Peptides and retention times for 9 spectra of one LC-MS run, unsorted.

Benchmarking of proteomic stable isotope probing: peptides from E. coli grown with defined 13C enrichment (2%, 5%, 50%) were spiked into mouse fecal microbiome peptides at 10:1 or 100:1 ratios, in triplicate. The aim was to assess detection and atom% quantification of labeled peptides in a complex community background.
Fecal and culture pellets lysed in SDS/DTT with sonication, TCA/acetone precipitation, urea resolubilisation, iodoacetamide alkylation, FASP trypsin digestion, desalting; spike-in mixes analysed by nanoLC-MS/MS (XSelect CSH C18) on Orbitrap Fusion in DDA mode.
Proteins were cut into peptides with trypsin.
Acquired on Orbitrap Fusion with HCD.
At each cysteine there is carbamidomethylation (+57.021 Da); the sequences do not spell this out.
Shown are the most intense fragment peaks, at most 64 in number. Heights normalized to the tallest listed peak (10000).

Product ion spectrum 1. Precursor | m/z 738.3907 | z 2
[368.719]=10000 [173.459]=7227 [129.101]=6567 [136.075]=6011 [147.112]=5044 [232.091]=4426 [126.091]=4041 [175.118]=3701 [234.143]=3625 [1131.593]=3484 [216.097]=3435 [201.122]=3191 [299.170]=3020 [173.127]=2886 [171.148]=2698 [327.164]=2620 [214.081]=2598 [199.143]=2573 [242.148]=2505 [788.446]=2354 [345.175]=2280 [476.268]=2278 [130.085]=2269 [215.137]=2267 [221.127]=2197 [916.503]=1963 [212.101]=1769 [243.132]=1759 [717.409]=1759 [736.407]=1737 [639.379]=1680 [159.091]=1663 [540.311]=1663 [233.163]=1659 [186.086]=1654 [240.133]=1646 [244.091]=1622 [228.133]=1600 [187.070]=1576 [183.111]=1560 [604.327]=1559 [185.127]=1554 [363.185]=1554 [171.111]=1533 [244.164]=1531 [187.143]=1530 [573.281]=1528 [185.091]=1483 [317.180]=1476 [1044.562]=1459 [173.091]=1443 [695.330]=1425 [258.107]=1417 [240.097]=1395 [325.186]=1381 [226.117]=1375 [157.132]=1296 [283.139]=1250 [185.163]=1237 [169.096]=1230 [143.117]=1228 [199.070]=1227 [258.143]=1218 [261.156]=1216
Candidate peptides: {"SGSISQQALQLESK": "99%"}
Ion assignments: 129.101 y1-H2O, 147.112 y1, 232.091 b3, 234.143 y2, 1131.593 y10, 327.164 b4-H2O, 214.081 b3-H2O, 788.446 y7, 345.175 b4, 476.268 y4, 130.085 y1-NH3, 916.503 y8, 717.409 y6, 240.133 int GSI-H2O, 604.327 y5, 363.185 y3, 317.180 a4, 1044.562 y9, 258.143 int GSI
Elution time: 33.5 minutes

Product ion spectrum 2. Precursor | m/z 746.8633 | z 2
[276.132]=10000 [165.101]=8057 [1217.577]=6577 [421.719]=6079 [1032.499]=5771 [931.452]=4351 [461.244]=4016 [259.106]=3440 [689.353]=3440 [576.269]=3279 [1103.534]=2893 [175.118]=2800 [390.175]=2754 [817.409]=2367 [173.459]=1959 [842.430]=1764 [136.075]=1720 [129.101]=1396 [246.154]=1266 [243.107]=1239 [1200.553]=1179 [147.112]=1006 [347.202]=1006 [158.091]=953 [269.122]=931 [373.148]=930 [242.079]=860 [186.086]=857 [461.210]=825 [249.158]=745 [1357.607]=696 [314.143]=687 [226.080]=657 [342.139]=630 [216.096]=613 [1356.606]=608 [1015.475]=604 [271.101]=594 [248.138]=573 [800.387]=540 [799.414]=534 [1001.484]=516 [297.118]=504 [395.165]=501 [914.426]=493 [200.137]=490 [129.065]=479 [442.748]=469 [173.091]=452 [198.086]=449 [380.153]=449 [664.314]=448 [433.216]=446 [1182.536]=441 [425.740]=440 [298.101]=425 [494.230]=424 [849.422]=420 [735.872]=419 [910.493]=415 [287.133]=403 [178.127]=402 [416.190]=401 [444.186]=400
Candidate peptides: {"FQNATNQLDNTAR": "99%"}
Ion assignments: 276.132 b2, 1217.577 y11, 1032.499 y9, 931.452 y8, 461.244 y4, 259.106 b2-NH3, 689.353 y6, 576.269 y5, 1103.534 y10, 175.118 y1, 390.175 b3, 817.409 y7, 246.154 y2, 243.107 int QN, 1200.553 y11-NH3, 347.202 y3, 158.091 y1-NH3, 269.122 int NAT-H2O, 373.148 b3-NH3, 186.086 int NA, 461.210 b4, 314.143 int QNA, 216.096 int TN, 1015.475 y9-NH3, 248.138 a2, 800.387 y7-NH3, 914.426 y8-NH3, 173.091 int AT, 198.086 int TN-H2O, 664.314 y12-H2O 2+, 433.216 a4, 287.133 int NAT, 444.186 b4-NH3
Elution time: 18.1 minutes

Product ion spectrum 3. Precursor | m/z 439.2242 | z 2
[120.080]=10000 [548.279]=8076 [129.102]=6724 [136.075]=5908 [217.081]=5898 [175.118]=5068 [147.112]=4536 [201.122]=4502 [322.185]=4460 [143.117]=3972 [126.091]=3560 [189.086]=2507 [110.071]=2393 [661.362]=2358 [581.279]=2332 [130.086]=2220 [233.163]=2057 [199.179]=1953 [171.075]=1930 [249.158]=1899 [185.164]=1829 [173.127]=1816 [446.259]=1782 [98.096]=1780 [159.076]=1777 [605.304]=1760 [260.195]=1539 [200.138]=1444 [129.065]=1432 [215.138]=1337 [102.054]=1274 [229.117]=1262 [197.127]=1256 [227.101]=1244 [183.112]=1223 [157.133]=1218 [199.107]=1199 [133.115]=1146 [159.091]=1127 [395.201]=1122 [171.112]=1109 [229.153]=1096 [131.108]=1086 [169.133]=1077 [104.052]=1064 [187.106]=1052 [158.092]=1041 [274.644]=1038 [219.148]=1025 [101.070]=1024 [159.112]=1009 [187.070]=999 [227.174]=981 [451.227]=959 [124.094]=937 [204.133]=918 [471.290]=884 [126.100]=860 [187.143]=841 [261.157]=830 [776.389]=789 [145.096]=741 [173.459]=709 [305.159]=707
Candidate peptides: {"TDLPEFR": "99%"}
Ion assignments: 120.080 immonium F, 548.279 y4, 217.081 b2, 175.118 y1, 322.185 y2, 189.086 a2, 661.362 y5, 102.054 immonium E, 158.092 y1-NH3, 274.644 y4 2+, 451.227 y3, 776.389 y6, 305.159 y2-NH3
Elution time: 30.3 minutes

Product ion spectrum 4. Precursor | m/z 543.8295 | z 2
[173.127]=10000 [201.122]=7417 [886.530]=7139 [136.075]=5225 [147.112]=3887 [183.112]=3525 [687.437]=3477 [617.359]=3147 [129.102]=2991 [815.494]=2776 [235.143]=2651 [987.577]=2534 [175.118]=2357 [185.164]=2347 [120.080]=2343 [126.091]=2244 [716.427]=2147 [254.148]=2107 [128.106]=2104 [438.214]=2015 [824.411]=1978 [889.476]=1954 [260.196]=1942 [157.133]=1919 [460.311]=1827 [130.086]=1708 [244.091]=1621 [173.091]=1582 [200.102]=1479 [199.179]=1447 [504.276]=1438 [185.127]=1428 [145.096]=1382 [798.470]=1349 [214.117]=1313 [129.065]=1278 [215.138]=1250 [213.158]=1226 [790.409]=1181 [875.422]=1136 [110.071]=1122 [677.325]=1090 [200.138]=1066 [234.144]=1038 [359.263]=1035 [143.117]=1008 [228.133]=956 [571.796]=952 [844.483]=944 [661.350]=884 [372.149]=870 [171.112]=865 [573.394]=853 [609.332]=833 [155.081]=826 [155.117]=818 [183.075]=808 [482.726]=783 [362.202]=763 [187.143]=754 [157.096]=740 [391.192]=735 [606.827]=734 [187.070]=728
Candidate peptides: {"VTAQNLTVIK": "99%"}
Ion assignments: 173.127 a2, 201.122 b2, 886.530 y8, 147.112 y1, 183.112 b2-H2O, 687.437 y6, 129.102 y1-H2O, 815.494 y7, 987.577 y9, 185.164 int VI-CO, 254.148 b3-H2O, 260.196 y2, 460.311 y4, 130.086 y1-NH3, 173.091 int TA, 200.102 int AQ, 145.096 int TA-CO, 798.470 y7-NH3, 215.138 int LT, 213.158 int VI, 200.138 int NL-CO, 359.263 y3, 228.133 int NL, 573.394 y5, 609.332 b6-H2O, 155.081 int TA-H2O, 187.143 int LT-CO
Another precursor seems to contribute: GADGAVLLTDR, charge 2, m/z 544.29; its peaks: 129.065 b2, 175.118 y1, 244.091 b3, 372.149 b5, 391.192 y3, 504.276 y4, 617.359 y5, 716.427 y6, 844.483 y8
Elution time: 26.8 minutes

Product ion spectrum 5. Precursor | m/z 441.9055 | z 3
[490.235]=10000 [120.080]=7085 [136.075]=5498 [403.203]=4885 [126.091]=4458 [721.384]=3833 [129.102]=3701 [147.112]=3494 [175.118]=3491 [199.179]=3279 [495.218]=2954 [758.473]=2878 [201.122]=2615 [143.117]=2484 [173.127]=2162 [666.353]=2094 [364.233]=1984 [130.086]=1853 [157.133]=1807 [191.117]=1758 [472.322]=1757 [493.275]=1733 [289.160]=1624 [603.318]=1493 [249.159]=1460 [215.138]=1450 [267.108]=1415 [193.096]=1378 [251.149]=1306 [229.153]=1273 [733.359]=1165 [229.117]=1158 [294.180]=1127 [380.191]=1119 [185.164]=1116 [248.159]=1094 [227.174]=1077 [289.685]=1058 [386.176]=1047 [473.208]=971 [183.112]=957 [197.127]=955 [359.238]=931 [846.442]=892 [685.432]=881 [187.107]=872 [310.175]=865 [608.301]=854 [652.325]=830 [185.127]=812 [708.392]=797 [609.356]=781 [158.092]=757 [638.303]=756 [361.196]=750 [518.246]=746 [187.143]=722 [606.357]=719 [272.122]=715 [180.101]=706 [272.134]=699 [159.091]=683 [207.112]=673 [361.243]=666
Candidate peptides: {"LLHELDGKENR": "99%"}
Ion assignments: 721.384 b6, 175.118 y1, 199.179 a2, 364.233 b3, 493.275 b4, 289.160 y2, 603.318 y5, 227.174 b2, 158.092 y1-NH3, 361.196 b6 2+, 606.357 b5, 272.134 y2-NH3
Elution time: 28.1 minutes

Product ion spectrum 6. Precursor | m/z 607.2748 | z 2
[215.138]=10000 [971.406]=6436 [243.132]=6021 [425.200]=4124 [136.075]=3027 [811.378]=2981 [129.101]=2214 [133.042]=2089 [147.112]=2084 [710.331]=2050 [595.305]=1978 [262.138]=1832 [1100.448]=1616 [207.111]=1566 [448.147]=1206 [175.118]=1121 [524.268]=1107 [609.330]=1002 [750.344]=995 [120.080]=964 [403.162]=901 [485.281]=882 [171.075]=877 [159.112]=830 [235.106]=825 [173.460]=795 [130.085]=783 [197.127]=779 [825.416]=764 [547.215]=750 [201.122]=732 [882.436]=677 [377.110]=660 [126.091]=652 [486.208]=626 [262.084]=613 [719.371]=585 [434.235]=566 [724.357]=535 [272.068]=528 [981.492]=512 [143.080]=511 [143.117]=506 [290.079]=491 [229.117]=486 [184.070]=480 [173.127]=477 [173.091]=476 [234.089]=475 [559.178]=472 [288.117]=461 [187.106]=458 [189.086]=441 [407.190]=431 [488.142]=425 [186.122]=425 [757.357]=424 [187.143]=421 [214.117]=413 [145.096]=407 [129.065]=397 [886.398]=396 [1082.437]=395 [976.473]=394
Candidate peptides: {"LECTDAVYDK": "99%"}
Ion assignments: 215.138 a2, 971.406 y8, 243.132 b2, 425.200 y3, 136.075 immonium Y, 811.378 y7, 129.101 y1-H2O, 133.042 immonium C(cam), 147.112 y1, 710.331 y6, 595.305 y5, 262.138 y2, 1100.448 y9, 448.147 int CTDA, 524.268 y4, 403.162 b3, 130.085 y1-NH3, 377.110 int CTD, 486.208 y8 2+, 262.084 int CT, 272.068 int EC-H2O, 290.079 int EC, 234.089 int CT-CO, 288.117 int TDA, 407.190 y3-H2O, 1082.437 y9-H2O
Elution time: 17.5 minutes

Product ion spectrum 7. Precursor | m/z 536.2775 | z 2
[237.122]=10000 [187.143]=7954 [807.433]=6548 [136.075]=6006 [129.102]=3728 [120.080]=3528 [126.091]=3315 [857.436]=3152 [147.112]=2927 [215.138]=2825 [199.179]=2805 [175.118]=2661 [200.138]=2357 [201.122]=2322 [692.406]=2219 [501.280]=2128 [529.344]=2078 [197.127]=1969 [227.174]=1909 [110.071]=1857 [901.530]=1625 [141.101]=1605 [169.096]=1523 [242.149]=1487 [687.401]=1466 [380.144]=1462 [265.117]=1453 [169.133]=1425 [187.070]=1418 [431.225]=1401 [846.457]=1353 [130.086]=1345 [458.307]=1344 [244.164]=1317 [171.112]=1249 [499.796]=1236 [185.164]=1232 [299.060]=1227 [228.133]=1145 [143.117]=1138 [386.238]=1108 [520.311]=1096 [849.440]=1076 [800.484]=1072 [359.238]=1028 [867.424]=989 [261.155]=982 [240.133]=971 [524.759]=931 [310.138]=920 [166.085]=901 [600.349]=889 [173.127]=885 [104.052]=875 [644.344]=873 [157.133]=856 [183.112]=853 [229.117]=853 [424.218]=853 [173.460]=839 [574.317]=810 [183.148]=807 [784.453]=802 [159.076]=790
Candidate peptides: {"TYDYAVAIR": "99%"}
Ion assignments: 237.122 a2, 807.433 y7, 136.075 immonium Y, 175.118 y1, 692.406 y6, 529.344 y5, 242.149 int AVA, 380.144 b3, 265.117 b2, 458.307 y4, 359.238 y3
Elution time: 34.9 minutes

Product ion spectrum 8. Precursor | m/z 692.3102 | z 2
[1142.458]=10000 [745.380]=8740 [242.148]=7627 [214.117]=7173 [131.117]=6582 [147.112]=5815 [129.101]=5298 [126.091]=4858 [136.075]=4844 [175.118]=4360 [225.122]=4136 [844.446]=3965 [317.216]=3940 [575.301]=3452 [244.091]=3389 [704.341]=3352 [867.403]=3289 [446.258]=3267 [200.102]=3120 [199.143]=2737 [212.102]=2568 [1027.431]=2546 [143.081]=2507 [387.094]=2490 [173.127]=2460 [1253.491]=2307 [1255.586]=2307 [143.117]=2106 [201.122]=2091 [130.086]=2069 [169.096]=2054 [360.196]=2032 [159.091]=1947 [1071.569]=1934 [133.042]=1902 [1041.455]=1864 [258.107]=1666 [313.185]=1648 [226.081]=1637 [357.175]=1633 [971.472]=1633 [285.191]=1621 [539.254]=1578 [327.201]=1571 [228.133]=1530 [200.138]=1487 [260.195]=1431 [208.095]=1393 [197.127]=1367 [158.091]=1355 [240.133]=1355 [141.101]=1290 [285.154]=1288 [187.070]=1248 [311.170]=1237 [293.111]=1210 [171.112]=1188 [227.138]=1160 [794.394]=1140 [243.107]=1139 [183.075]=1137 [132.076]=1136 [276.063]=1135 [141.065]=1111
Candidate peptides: {"IQDCYEEEGLK": "99%"}
Ion assignments: 1142.458 y9, 242.148 b2, 147.112 y1, 129.101 y1-H2O, 136.075 immonium Y, 225.122 b2-NH3, 317.216 y3, 575.301 y5, 704.341 y6, 867.403 y7, 446.258 y4, 1027.431 y8, 1253.491 y10-NH3, 130.086 y1-NH3, 133.042 immonium C(cam), 357.175 b3, 260.195 y2
Another precursor seems to contribute: AAAVNIVPNSTGAAK, charge 2, m/z 692.38; its peaks: 143.081 b2, 214.117 b3, 313.185 b4, 745.380 y8, 844.446 y9, 1071.569 y11
Elution time: 23.7 minutes

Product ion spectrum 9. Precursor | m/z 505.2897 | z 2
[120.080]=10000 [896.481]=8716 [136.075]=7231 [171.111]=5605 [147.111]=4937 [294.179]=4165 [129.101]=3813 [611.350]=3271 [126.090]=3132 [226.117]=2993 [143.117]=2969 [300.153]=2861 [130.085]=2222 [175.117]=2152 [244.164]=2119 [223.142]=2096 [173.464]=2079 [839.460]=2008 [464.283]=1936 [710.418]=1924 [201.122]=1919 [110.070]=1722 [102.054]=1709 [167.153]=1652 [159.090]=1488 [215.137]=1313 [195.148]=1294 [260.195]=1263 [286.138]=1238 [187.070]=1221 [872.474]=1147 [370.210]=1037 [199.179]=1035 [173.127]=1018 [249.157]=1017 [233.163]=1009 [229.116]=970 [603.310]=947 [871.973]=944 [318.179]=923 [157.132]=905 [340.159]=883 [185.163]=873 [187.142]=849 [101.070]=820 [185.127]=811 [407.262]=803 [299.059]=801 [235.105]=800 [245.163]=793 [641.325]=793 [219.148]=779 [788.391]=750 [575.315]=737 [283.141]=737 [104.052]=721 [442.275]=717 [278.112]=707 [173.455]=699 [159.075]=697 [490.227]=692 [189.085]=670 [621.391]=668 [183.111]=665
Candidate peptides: {"IGEVFGIFK": "99%"}
Ion assignments: 120.080 immonium F, 896.481 y8, 171.111 b2, 147.111 y1, 294.179 y2, 129.101 y1-H2O, 611.350 y5, 143.117 a2, 300.153 b3, 130.085 y1-NH3, 839.460 y7, 464.283 y4, 710.418 y6, 201.122 int EV-CO, 102.054 immonium E, 286.138 int GEV, 187.070 int GE, 229.116 int EV, 603.310 b6, 318.179 int FGI, 407.262 y3, 575.315 a6, 159.075 int GE-CO
Elution time: 60.6 minutes